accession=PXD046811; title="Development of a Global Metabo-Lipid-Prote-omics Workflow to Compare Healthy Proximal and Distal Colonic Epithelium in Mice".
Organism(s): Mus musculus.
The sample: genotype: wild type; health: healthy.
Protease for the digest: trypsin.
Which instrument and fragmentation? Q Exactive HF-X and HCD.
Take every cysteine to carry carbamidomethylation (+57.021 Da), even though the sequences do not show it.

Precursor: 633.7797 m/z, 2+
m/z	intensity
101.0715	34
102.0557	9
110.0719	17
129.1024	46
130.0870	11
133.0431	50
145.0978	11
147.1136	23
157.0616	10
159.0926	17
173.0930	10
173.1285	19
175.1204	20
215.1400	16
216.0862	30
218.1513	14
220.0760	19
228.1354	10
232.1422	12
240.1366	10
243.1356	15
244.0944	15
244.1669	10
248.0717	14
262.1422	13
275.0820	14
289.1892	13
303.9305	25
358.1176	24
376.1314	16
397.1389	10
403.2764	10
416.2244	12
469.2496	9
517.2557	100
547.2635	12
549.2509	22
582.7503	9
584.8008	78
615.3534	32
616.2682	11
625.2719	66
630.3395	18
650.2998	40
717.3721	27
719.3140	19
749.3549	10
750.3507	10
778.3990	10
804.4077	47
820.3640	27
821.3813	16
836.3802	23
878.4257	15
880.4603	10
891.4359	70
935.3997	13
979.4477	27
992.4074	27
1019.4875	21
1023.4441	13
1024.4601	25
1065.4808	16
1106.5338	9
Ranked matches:
- CSQSSSLPMNR (confident)
Modifications: only the fixed ones
Monoisotopic mass: 1265.5493 Da
Mass error: -3.5 ppm
Intensity explained: 38%
Backbone bonds with an ion: 8 of 10
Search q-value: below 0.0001
From protein: Filamin A-interacting protein 1-like (Filip1l, Q6P6L0)
Residues: 847-857
Organism: Mus musculus
Precursor neutral mass: 1265.545 Da
Stretches of unproven order: P8-N10
Fragment ions:
m/z 175.1204: y1 +R
m/z 517.2557: y4 +PMN
m/z 630.3395: y5 +L
m/z 717.3721: y6 +S
m/z 804.4077: y7 +S
m/z 891.4359: y8 +S
m/z 1019.4875: y9 +Q
m/z 1106.5338: y10 +S
m/z 248.0717: b2 +CS
m/z 376.1314: b3 +Q
m/z 358.1176: b3-H2O
m/z 133.0431: a1
m/z 220.0760: a2
m/z 625.2719: p-NH3^2
m/z 101.0715: imm. Q
Looks chimeric with: QDSTWTSAEDK, charge 2, m/z 634.27; its peaks: y1 147.1136, b2 244.0944, y2 262.1422, y5 549.2509, y6 650.2998, y7 836.3802, y9 1024.4601